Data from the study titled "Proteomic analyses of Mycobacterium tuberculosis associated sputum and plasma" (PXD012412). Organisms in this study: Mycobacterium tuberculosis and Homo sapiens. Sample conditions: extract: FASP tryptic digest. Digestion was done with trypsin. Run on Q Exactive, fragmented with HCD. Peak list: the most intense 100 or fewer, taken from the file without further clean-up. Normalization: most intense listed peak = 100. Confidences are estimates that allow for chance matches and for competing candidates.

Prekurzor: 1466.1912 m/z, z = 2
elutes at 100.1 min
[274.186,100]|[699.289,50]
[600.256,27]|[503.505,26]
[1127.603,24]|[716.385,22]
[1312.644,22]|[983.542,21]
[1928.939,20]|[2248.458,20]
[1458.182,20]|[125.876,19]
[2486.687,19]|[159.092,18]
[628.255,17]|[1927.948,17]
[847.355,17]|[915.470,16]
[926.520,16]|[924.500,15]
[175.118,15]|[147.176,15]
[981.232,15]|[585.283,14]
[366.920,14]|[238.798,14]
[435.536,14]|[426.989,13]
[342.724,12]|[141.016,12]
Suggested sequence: QLGCGWAMSAPGNAQFGQGSGPIVLDDVR
Estimated probability: 90%
Error: -4.3 ppm
Explained intensity: 49%
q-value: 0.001
Order not fixed by the main ion series: Q1-M8, S9-P11, G12-Q18, G19-S20, P22-I23, V24-D27
Fragment matches:
- 159.092: imm. W
- 175.118: y1
- 274.186: y2
- 628.255: b6-NH3
- 699.289: b7-NH3
- 716.385: y6
- 847.355: b8
- 915.470: y18^2
- 926.520: y8
- 983.542: y9
- 1127.603: y11